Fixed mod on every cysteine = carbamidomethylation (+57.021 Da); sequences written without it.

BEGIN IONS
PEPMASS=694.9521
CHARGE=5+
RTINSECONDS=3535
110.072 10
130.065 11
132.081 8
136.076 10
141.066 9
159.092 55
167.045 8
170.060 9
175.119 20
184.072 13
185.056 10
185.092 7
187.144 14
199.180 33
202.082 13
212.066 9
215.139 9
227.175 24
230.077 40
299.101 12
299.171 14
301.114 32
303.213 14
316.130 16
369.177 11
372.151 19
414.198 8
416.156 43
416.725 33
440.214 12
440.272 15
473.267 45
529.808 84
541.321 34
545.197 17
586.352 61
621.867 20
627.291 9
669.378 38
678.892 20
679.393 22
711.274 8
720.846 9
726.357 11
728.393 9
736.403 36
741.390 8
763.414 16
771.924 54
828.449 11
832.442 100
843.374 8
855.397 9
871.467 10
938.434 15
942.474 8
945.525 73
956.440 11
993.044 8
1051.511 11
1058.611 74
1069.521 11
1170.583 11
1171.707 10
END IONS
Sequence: NDWETTIENFHVVETLADNAIIIYQTHKR
ID confidence: 99%
Alternatives: nothing close
Theoretical neutral mass: 3469.7266 Da
Precursor error: -0.7 ppm
Explained intensity: 81%
From protein: Ceramide transfer protein (CERT1, Q9Y5P4)
Residues: 469-497
Taxon: Homo sapiens
Measured neutral mass: 3469.724 Da
Residues the ladder does not order: N1-D2, T5-V12, V13-L16
What each peak is: [(110.07, "H immonium"), (136.08, "Y immonium"), (159.09, "W immonium"), (175.12, "y1"), (187.14, "int(TI-CO)"), (199.18, "int(II-CO)"), (202.08, "a2"), (212.07, "b2-H2O"), (215.14, "int(TI)"), (227.18, "int(II)"), (230.08, "b2"), (299.17, "int(NAI)"), (301.11, "int(ADN)"), (303.21, "y2"), (316.13, "int(WE)"), (372.15, "int(ADNA)"), (414.20, "int(LADN)"), (416.16, "b3"), (416.73, "y6(2+)"), (440.27, "y3"), (473.27, "y7(2+)"), (529.81, "y8(2+)"), (541.32, "y4"), (545.20, "b4"), (586.35, "y9(2+)"), (621.87, "y10(2+)"), (669.38, "y5"), (678.89, "y11(2+)"), (679.39, "y11(2+)+i"), (736.40, "y12(2+)"), (763.41, "y13-NH3(2+)"), (771.92, "y13(2+)"), (832.44, "y6"), (945.53, "y7"), (956.44, "b16-NH3(2+)"), (993.04, "y17(2+)"), (1058.61, "y8")]

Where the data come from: Taxon: Homo sapiens. Protein digestion was performed with trypsin. Peptides were fragmented with HCD.